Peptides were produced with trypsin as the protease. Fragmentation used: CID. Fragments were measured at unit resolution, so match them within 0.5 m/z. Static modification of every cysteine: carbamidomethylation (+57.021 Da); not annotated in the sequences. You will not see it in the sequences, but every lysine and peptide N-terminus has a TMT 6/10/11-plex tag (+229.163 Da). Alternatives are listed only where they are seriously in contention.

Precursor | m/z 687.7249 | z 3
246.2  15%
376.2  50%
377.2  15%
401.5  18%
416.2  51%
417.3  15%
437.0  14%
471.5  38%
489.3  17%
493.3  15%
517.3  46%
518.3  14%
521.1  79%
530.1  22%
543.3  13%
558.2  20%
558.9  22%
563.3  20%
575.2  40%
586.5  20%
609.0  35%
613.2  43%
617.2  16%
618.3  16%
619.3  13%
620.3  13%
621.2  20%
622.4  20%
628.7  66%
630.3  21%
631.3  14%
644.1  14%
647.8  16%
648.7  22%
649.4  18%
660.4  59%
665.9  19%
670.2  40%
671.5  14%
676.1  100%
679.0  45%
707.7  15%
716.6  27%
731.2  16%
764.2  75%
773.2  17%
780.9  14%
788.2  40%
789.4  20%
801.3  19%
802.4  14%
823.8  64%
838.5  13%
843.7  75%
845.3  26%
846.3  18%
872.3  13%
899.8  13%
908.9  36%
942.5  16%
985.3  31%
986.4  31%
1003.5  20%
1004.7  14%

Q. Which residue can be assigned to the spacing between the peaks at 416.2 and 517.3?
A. That is a gap of 101.1, so it matches threonine (T) (residue mass 101.0).

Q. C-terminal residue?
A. Arginine, i.e. R.

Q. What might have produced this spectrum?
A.
  LDMLVASVGTGGTITGIAR (prob. 0.99)

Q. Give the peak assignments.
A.
y2: 246.2
y4: 416.2
y4 M+1: 417.3
y5: 517.3
y5 M+1: 518.3
b9^2: 558.2
b10^2: 609.0
y6: 630.3
b12^2: 665.9
b13^2: 716.6
b14^2: 773.2
y8: 788.2
y8 M+1: 789.4
b5: 801.3
b15^2: 823.8
y9: 845.3
y9 M+1: 846.3
b6: 872.3
b17^2: 908.9
y11: 1003.5
y11 M+1: 1004.7

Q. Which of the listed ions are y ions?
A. y2, y4, y5, y6, y8, y9 and y11.

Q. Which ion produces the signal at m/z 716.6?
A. At m/z 716.6: b13^2, corresponding to the first 13 residues (LDMLVASVGTGGT), charge 2+.